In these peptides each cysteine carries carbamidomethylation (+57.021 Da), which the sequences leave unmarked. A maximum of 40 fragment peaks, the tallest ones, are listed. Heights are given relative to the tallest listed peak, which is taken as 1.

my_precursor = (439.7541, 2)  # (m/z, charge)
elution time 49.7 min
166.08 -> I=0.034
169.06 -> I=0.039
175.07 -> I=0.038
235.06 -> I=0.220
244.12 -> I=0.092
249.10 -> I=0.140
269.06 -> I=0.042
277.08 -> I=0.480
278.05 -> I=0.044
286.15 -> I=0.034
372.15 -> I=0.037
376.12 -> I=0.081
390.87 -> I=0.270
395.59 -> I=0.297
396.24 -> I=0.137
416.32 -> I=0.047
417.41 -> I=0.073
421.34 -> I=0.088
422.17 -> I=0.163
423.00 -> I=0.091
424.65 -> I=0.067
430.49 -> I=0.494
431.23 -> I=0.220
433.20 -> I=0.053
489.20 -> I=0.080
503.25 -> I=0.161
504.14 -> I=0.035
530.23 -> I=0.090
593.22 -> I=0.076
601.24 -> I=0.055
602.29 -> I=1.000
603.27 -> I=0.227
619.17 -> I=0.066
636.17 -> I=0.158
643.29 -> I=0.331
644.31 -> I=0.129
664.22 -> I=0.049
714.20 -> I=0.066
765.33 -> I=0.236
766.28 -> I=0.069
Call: IM[Dioxidation]VSGLVK
Confidence: fairly confident
Alternatives: none
Molecular formula: C38H71N9O12S
Calculated mass: 877.4943 Da
Cleavages seen: 4 of 7
Source protein: Xaa-Pro aminopeptidase (pepP, P15034)
Location: 321-328
Taxon: Escherichia coli
Neutral mass: 877.494 Da
Fragment annotation: 602.29 is y6, 430.49 is p-H2O(2+), 277.08 is b2, 765.33 is y7, 603.27 is y6 iso1, 503.25 is y5, 249.10 is a2, 376.12 is b3, 766.28 is y7 iso1, 416.32 is y4, 504.14 is y5 iso1

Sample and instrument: Source organism: Escherichia coli. Conditions of this sample: method: C18 nanoLC, Orbitrap Fusion Lumos, positive mode, DDA CID. Proteins were digested with trypsin. Fragmentation = CID. Expect fragment mass errors of up to 0.5 m/z.